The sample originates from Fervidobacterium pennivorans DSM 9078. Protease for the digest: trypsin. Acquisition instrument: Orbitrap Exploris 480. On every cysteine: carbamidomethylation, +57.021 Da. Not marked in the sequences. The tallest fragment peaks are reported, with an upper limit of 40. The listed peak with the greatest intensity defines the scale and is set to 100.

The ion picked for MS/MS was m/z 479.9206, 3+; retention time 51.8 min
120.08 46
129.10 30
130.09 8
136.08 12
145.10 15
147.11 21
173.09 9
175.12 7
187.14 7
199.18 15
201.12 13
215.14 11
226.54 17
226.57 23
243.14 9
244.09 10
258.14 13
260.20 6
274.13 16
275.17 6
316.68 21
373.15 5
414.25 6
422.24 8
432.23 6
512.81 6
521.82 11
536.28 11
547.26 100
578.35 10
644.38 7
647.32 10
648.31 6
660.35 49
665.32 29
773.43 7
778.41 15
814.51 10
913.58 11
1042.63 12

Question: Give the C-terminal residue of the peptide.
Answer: Residue: lysine (K).

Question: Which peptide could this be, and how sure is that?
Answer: FRQDIIENFQK
Conf.: 99%
Other candidates: none

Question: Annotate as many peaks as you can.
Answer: y1 147.11 | y2 275.17 | y3 422.24 | y4 536.28 | y5 665.32 | y6 778.41 | b3 432.23 | b4 547.26 | b4 2+ 274.13 | b5 660.35 | b6 773.43 | y1-H2O 129.10 | y1-NH3 130.09 | y2-NH3 258.14 | y5-H2O 647.32 | internal IE-CO 215.14 | internal IE 243.14 | internal QD 244.09 | Imm-F 120.08

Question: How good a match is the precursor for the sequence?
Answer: That is an error of -0.9 ppm, since the calculated m/z is 479.9210.

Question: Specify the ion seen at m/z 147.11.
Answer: The peak at m/z 147.11 belongs to y1, i.e. the last residue (K), charge 1+.

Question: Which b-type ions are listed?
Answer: b3, b4, b5 and b6.

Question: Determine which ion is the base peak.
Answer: For m/z 547.26, the assignment is b4: the first 4 residues (FRQD), charge 1+.